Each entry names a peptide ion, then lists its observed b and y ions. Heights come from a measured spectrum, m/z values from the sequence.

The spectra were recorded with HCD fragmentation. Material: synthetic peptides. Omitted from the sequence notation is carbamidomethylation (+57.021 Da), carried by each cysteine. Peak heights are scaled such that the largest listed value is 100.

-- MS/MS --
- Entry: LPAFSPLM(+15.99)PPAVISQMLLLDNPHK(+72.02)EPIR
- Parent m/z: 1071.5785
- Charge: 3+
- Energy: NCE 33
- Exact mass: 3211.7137
(175.119;84) "y1"
(211.144;49) "b2"
(288.203;100) "y2"
(385.256;29) "y3"
(474.767;27) "y7 2+"
(514.298;44) "y4"
(516.282;33) "b5"
(714.414;42) "y5"
(726.419;23) "b7"
(873.454;78) "b8"
(948.526;94) "y7"
(1062.569;77) "y8"
(1170.641;94) "y20 2+"
(1177.596;81) "y9"
(1237.665;60) "b12"
(1290.680;67) "y10"
(1350.219;31) "b24 2+"
(1403.764;62) "y11"
(1516.848;29) "y12"

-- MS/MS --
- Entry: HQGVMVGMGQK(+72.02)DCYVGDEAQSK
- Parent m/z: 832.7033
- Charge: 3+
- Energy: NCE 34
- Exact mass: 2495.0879
(147.113;15) "y1"
(181.605;30) "y3 2+"
(234.145;31) "y2"
(266.125;7) "b2"
(362.203;14) "y3"
(422.215;7) "b4"
(433.241;24) "y4"
(562.283;20) "y5"
(677.310;10) "y6"
(734.332;97) "y7"
(833.400;100) "y8"
(996.463;24) "y9"

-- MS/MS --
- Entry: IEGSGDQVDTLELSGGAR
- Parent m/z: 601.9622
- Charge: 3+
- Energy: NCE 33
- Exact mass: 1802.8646
(175.119;100) "y1"
(243.134;32) "b2"
(246.156;9) "y2"
(300.155;36) "b3"
(303.178;12) "y3"
(360.199;44) "y4"
(447.231;99) "y5"
(559.296;15) "y11 2+"
(560.315;72) "y6"
(689.358;91) "y7"
(802.442;28) "y8"
(1018.516;40) "y10"

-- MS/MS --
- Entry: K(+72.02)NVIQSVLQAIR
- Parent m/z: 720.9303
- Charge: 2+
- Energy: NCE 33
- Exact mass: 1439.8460
(175.119;24) "y1"
(288.203;12) "y2"
(315.166;100) "b2"
(359.240;9) "y3"
(414.235;88) "b3"
(487.299;16) "y4"
(600.383;20) "y5"
(786.483;42) "y7"
(914.542;97) "y8"
(1027.626;87) "y9"
(1126.694;45) "y10"
(1240.737;17) "y11"

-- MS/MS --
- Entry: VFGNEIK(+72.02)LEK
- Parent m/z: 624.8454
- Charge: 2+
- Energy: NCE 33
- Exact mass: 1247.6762
(147.113;10) "y1"
(247.144;17) "b2"
(276.155;7) "y2"
(304.166;5) "b3"
(389.239;15) "y3"
(418.208;1) "b4"
(473.266;1) "y7 2+"
(547.251;1) "b5"
(575.311;3) "y9 2+"
(589.356;33) "y4"
(660.335;1) "b6"
(702.440;20) "y5"
(831.482;12) "y6"
(860.451;1) "b7"
(945.525;15) "y7"
(1002.547;100) "y8"
(1149.615;26) "y9"

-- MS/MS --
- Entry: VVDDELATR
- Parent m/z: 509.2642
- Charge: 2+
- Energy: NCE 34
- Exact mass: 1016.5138
(175.119;37) "y1"
(199.144;11) "b2"
(276.167;3) "y2"
(314.171;2) "b3"
(347.204;6) "y3"
(429.198;1) "b4"
(459.730;1) "y8 2+"
(460.288;11) "y4"
(558.241;1) "b5"
(589.330;20) "y5"
(704.357;23) "y6"
(819.384;100) "y7"
(918.453;22) "y8"

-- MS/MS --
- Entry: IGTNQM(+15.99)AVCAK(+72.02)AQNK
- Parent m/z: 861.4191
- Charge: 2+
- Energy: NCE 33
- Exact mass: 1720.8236
(147.113;23) "y1"
(171.113;19) "b2"
(261.156;87) "y2"
(272.160;28) "b3"
(386.203;15) "b4"
(389.214;36) "y3"
(460.251;100) "y4"
(514.262;17) "b5"
(660.367;45) "y5"
(661.297;11) "b6"
(731.405;51) "y6"
(732.334;8) "b7"

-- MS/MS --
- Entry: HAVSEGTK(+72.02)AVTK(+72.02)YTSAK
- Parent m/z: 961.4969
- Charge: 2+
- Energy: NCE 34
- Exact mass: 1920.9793
(147.113;13) "y1"
(209.103;100) "b2"
(218.150;12) "y2"
(305.182;20) "y3"
(308.172;27) "b3"
(395.204;6) "b4"
(406.230;23) "y4"
(524.246;11) "b5"
(569.293;17) "y5"
(581.268;5) "b6"
(682.315;5) "b7"
(769.409;12) "y6"
(870.457;21) "y7"
(882.432;9) "b8"
(953.469;19) "b9"
(969.525;9) "y8"
(1040.562;14) "y9"
(1052.537;20) "b10"
(1153.585;6) "b11"
(1240.678;8) "y10"
(1341.726;6) "y11"
(1353.701;5) "b12"
(1398.747;9) "y12"
(1527.790;6) "y13"
(1614.822;19) "y14"
(1713.891;10) "y15"

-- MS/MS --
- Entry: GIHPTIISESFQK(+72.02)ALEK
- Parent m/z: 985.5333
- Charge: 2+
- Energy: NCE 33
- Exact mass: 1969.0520
(147.113;35) "y1"
(171.113;7) "b2"
(276.155;14) "y2"
(308.172;100) "b3"
(389.239;13) "y3"
(405.224;7) "b4"
(460.277;16) "y4"
(506.272;7) "b5"
(619.356;7) "b6"
(660.393;12) "y5"
(732.440;8) "b7"
(788.451;7) "y6"
(900.481;4) "y15 2+"
(935.520;5) "y7"
(1022.552;14) "y8"
(1151.594;5) "y9"
(1238.626;23) "y10"
(1310.674;12) "b12"
(1351.710;21) "y11"
(1464.794;4) "y12"
(1565.842;6) "y13"
(1662.895;33) "y14"

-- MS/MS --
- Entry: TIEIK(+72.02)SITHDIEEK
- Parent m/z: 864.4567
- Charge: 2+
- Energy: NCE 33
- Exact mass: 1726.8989
(147.113;52) "y1"
(215.139;97) "b2"
(276.155;26) "y2"
(344.182;85) "b3"
(457.266;10) "b4"
(518.282;14) "y4"
(633.309;81) "y5"
(636.328;22) "y10 2+"
(757.391;22) "y12 2+"
(770.368;32) "y6"
(871.416;53) "y7"
(984.500;24) "y8"
(1071.532;100) "y9"
(1210.631;26) "b10"
(1271.648;84) "y10"
(1384.732;29) "y11"
(1513.774;40) "y12"

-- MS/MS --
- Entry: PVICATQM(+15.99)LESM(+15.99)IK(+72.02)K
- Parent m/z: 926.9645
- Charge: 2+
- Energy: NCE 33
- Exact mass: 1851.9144
(147.113;29) "y1"
(197.128;100) "b2"
(310.213;21) "b3"
(347.229;31) "y2"
(460.313;9) "y3"
(606.304;10) "y9 2+"
(694.380;14) "y5"
(823.423;10) "y6"
(936.507;15) "y7"
(1083.542;14) "y8"
(1383.686;10) "y11"

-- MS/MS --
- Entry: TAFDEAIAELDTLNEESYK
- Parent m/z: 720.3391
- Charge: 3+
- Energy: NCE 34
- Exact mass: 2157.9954
(147.113;18) "y1"
(173.092;54) "b2"
(199.108;2) "y3 2+"
(310.176;22) "y2"
(320.160;7) "b3"
(397.208;44) "y3"
(435.187;16) "b4"
(526.251;25) "y4"
(564.230;12) "b5"
(635.267;44) "b6"
(655.293;26) "y5"
(748.351;23) "b7"
(769.336;100) "y6"
(819.388;12) "b8"
(882.420;46) "y7"
(948.431;16) "b9"
(983.468;42) "y8"
(1098.495;73) "y9"
(1211.579;22) "y10"
(1340.622;11) "y11"
(1411.659;11) "y12"